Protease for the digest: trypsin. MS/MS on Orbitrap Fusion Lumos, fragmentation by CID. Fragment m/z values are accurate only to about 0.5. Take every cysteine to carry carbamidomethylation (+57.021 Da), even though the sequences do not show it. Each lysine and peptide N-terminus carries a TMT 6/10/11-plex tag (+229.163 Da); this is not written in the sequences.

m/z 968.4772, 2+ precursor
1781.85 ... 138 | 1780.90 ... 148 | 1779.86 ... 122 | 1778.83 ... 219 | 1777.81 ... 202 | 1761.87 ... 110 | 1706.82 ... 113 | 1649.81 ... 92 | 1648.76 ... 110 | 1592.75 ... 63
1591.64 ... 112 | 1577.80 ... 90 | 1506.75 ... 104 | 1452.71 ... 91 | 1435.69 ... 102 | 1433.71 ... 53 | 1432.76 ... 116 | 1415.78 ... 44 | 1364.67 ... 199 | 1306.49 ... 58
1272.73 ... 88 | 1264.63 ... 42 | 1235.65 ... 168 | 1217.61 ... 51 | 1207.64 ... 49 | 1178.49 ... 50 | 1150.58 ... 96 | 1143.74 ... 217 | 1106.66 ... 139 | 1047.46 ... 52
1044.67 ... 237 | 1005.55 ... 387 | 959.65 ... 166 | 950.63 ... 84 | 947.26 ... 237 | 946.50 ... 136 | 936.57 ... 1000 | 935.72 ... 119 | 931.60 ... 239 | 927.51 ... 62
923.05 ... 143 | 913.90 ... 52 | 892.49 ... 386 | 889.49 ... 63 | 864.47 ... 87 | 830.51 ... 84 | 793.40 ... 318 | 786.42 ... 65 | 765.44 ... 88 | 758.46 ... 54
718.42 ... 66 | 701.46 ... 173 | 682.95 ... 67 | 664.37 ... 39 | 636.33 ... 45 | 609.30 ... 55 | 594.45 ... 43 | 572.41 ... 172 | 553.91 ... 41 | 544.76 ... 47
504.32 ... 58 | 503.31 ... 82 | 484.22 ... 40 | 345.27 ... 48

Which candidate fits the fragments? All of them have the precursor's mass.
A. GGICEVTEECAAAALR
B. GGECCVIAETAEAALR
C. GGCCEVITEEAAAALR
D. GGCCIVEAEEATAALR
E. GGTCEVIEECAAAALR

Option: C; peptide: GGCCEVITEEAAAALR. b and y ion matches: 10 for A, 14 for B, 22 for C, 12 for D and 10 for E.

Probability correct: 0.99
Peak identities: 504.32 = b3, 572.41 = y6, 636.33 = a4, 664.37 = b4, 701.46 = y7, 765.44 = a5, 793.40 = b5, 830.51 = y8, 864.47 = a6, 892.49 = b6, 931.60 = y9, 959.65 = precursor-H2O^2+, 1005.55 = b7, 1044.67 = y10, 1106.66 = b8, 1143.74 = y11, 1207.64 = a9, 1217.61 = b9-H2O, 1235.65 = b9, 1272.73 = y12, 1364.67 = b10, 1415.78 = y13-NH3, 1432.76 = y13, 1433.71 = y13 M+1, 1435.69 = b11, 1506.75 = b12, 1577.80 = b13, 1648.76 = b14, 1649.81 = y15, 1761.87 = b15